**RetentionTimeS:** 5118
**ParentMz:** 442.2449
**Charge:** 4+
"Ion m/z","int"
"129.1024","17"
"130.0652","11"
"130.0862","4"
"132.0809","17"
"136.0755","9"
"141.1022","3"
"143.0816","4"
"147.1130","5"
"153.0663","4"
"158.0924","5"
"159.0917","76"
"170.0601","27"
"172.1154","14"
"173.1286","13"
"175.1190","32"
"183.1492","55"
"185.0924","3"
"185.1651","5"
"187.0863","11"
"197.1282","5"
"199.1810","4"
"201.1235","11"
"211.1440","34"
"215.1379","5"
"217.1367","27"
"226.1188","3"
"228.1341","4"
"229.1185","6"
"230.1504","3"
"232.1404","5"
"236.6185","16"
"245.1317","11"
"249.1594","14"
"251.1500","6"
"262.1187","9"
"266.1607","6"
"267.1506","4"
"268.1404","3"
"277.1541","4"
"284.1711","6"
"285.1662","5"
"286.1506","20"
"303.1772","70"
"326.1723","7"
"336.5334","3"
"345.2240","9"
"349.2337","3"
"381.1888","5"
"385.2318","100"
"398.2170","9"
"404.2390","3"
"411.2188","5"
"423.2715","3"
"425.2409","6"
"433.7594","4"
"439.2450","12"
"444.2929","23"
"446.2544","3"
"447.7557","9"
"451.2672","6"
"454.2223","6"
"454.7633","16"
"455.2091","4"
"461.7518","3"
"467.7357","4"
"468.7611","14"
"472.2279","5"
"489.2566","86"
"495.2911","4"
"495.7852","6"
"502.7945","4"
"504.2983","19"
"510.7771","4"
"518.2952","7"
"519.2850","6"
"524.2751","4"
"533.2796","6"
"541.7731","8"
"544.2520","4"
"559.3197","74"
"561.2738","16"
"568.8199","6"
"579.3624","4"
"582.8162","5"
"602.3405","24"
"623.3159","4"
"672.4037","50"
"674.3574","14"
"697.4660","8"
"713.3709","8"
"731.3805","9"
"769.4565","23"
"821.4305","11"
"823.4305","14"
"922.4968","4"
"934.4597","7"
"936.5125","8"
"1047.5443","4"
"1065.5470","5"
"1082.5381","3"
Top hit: ISIHKDELVELWQR - firm, 99%
Mods: none
Calculated monoisotopic mass: 1764.9523 Da
Mass error: -1.0 ppm
Matched intensity: 35%
Cleavages seen: 10 of 13
From protein: microsomal epoxide hydrolase (NEMVEDRAFT_v1g141685, A7T1E2)
Location: 22-35
Species: Nematostella vectensis
Peak annotations:
158.0924: y1-NH3
159.0917: immonium W
173.1286: a2
175.1190: y1
201.1235: b2
236.6185: y3-NH3^2+
245.1317: y3^2+
285.1662: y2-H2O
286.1506: y2-NH3
303.1772: y2
381.1888: internal-HKD
423.2715: a4
451.2672: b4
468.7611: b8^2+
472.2279: y3-NH3
489.2566: y3
518.2952: b9^2+
579.3624: b5
582.8162: b10^2+
602.3405: y4
713.3709: y5-H2O
731.3805: y5
823.4305: b7
936.5125: b8

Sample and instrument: The sample derives from Nematostella vectensis. The protein sample was treated with trypsin for digestion. Run on Q Exactive, fragmented with HCD.